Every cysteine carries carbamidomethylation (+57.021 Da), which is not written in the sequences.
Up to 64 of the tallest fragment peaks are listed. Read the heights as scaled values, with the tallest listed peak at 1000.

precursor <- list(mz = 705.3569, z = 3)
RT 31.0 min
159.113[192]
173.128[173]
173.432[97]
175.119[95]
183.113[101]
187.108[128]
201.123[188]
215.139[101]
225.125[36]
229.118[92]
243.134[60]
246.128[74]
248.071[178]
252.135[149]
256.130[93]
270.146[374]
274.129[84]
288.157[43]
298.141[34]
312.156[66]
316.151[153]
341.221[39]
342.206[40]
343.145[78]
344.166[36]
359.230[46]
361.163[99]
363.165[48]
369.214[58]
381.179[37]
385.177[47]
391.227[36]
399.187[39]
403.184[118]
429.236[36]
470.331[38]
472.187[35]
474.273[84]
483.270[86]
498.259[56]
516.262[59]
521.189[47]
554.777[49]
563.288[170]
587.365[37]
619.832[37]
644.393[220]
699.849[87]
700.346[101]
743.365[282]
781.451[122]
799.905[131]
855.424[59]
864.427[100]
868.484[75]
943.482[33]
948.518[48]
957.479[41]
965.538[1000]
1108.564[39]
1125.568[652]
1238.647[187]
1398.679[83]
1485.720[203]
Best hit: LSSVEISCICPSHGLIWR
Est. probability: 99%
Modifications: only the fixed ones
Theoretical neutral mass: 2113.0449 Da
Precursor error: +1.9 ppm
Backbone bonds with an ion: 14 of 17
Protein match: Metallo-beta-lactamase domain protein (fprA, D5RFV7)
Protein positions: 215-232
Organism: Fusobacterium nucleatum
Residues whose order the peaks leave open: L1-S2, L15-W17
Annotation:
175.119 y1
587.365 y4
644.393 y5
781.451 y6
391.227 y6++
868.484 y7
965.538 y8
483.270 y8++
1125.568 y9
563.288 y9++
1238.647 y10
619.832 y10++
1398.679 y11
699.849 y11++
1485.720 y12
743.365 y12++
799.905 y13++
864.427 y14++
957.479 y16++
201.123 b2
288.157 b3
516.262 b5
344.166 y2-NH3
948.518 y8-NH3
474.273 y8-H2O++
554.777 y9-NH3++
855.424 y14-H2O++
183.113 b2-H2O
270.146 b3-H2O
369.214 b4-H2O
498.259 b5-H2O
173.128 a2
159.113 internal SV-CO
187.108 internal SV
215.139 internal EI-CO
225.125 internal EI-H2O
229.118 internal VE
243.134 internal EI
248.071 internal SC
298.141 internal SVE-H2O
316.151 internal SVE
342.206 internal VEI
403.184 internal SSVE
429.236 internal SVEI
521.189 internal SCIC
700.346 y11++ isotope

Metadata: The biological material was derived from Fusobacterium nucleatum subsp. nucleatum ATCC 23726. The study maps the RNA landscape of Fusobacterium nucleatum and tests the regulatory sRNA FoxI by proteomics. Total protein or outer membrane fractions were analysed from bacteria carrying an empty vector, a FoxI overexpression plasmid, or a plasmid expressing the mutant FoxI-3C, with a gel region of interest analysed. Sample conditions: strain: ATCC 23726. Proteins were subjected to digestion with trypsin. Acquired on Orbitrap Fusion with HCD.